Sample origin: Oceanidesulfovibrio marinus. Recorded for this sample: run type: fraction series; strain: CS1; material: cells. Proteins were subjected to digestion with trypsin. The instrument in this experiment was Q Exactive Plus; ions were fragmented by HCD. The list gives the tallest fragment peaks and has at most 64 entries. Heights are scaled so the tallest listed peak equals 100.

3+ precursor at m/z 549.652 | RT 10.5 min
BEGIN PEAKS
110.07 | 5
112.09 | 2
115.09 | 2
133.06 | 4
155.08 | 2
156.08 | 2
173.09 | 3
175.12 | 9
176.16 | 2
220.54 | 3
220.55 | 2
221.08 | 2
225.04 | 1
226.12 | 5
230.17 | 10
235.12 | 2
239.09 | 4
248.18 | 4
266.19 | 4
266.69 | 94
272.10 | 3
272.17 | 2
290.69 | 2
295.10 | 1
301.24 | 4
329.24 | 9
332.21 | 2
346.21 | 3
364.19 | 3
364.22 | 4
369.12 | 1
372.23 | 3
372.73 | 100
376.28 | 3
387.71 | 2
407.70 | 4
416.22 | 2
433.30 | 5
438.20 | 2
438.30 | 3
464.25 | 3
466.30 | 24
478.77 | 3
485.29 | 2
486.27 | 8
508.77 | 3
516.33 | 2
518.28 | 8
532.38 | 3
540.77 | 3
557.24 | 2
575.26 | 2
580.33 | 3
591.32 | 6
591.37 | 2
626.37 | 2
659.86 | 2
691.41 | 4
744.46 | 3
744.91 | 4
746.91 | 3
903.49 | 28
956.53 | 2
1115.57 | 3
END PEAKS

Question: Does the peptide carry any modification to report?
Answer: Yes, it carries a TMT 6/10/11-plex tag on the N-terminus and a TMT 6/10/11-plex tag on K9.

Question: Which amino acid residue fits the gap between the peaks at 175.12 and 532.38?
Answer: The residue matching the gap of 357.26 is lysine (K) with a TMT 6/10/11-plex tag, residue mass 357.26.

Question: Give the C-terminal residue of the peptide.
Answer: Arginine, written R.

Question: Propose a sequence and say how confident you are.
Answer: (+229.16)-VHPQPDPDK(+229.16)R, 99%

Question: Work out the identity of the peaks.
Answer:
372.73 y4++
266.69 y2++
903.49 b6+
466.30 b2+
230.17 whole tag
329.24 b1+
175.12 y1+
591.32 y8++
226.12 int PQ
110.07 imm H
691.41 b4+
364.22 y4-NH3++
301.24 a1+
346.21 b4++
532.38 y2+
744.46 y4+
478.77 y6++
1115.57 b8+
438.30 a2+
659.86 y9++
438.20 int PQPD
956.53 y6+
112.09 imm R-NH3
235.12 int HP